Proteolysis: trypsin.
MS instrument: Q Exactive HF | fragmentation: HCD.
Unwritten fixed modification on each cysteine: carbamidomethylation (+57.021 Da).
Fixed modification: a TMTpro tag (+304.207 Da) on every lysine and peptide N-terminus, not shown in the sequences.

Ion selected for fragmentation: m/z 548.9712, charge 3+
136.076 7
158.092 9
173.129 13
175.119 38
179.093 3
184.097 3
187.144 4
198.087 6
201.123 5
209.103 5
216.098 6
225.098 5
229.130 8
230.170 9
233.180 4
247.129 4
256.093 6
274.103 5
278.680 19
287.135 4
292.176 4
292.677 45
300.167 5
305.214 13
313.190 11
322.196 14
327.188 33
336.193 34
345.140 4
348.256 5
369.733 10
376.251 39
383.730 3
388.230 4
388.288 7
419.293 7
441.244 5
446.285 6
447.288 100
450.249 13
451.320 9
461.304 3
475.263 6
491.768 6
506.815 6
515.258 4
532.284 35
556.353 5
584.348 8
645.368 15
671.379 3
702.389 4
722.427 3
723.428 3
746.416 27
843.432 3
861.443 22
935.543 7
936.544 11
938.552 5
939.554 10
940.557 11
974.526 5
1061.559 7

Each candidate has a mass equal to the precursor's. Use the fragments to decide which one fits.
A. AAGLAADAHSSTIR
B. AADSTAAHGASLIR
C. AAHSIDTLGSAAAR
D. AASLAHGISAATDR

C, peptide AAHSIDTLGSAAAR. Series b and y, matched ions: 3 for A, 4 for B, 16 for C and 3 for D.

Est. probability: 0.99
Fragment matches:
y1: 175.119
y4: 388.230
y5: 475.263
y6: 532.284
y7: 645.368
y8: 746.416
y9: 861.443
y10: 974.526
y11: 1061.559
b1: 376.251
b2: 447.288
b3: 584.348
b3(2+): 292.677
b4: 671.379
b4(2+): 336.193
b6(2+): 450.249
y1-NH3: 158.092
y2-NH3: 229.130
y3-NH3: 300.167
y6-NH3: 515.258
y9-H2O: 843.432
b4-H2O(2+): 327.188
b5-H2O(2+): 383.730
b6-H2O(2+): 441.244
b7-H2O(2+): 491.768
a1: 348.256
a2: 419.293
a3: 556.353
SI-CO internal: 173.129
GSA-H2O internal: 198.087
SI internal: 201.123
AH internal: 209.103
GSA internal: 216.098
HS internal: 225.098
GSAA internal: 287.135
cleaved tag: 305.214